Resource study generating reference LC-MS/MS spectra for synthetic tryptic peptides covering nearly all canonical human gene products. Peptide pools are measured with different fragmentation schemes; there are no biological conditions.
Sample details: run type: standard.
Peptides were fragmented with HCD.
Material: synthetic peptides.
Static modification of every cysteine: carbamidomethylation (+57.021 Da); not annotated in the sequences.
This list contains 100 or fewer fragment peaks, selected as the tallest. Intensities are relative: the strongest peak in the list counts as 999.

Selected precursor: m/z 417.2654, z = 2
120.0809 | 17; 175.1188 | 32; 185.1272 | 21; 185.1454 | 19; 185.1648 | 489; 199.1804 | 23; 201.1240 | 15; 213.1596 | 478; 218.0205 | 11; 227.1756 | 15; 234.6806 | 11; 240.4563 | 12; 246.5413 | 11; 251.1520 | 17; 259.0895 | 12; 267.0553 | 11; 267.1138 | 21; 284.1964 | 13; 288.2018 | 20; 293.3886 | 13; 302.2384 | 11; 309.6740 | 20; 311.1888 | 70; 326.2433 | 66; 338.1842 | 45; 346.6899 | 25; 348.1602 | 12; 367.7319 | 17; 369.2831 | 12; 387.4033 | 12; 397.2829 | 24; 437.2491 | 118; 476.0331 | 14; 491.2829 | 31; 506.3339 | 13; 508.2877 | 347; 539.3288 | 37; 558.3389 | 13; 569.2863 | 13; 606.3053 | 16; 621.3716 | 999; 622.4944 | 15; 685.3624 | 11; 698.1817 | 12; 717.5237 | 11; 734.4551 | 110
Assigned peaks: y5 621.3716, a2 185.1648, b2 213.1596, y4 508.2877, y3 437.2491, y6 734.4551, y5++ 311.1888, b3 326.2433, y2 338.1842, y1 175.1188, b4 397.2829, internal-LL-CO 199.1804, internal-LA 185.1272, y6++ 367.7319, internal-LL 227.1756, internal-LAV 284.1964, a4 369.2831
Likeliest peptide: VLLAVYR
Est. probability: 0.99
Modified residues: none
Elemental formula: C40H68N10O9
Precursor mass error: -1.0 ppm